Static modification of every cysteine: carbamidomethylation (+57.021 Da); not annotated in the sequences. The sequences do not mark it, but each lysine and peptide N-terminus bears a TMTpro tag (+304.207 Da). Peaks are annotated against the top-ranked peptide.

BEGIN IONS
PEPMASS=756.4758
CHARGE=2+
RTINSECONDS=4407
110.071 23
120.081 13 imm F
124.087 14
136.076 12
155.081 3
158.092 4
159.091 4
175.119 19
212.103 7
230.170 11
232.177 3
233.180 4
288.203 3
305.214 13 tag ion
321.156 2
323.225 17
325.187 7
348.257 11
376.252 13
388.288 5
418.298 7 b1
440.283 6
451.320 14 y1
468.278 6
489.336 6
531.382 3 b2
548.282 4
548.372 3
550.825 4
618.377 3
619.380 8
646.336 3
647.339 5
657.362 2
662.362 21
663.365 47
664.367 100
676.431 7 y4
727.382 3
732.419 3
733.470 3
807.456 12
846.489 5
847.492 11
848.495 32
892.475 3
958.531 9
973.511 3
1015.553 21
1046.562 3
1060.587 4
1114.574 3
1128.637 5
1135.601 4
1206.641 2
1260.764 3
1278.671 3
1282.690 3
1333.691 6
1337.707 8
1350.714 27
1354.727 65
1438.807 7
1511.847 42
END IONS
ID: LIGFTPGAK
Probability: 90%
Molecular formula: C59[13C]14H120N12[15N]4O17; Bonds covered: 4 of 8; Stretches of unproven order: G3-T5, P6-A8

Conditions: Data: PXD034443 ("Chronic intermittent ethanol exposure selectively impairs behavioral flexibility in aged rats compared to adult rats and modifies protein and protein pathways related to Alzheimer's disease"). The analysed material came from Rattus norvegicus. The sample: material: hippocampus; time: young adult (8 weeks old at start); tmt mix: ethanol gavage and water gavage rats; fraction: 24. enzyme=trypsin. What were the spectra measured on? Q Exactive HF.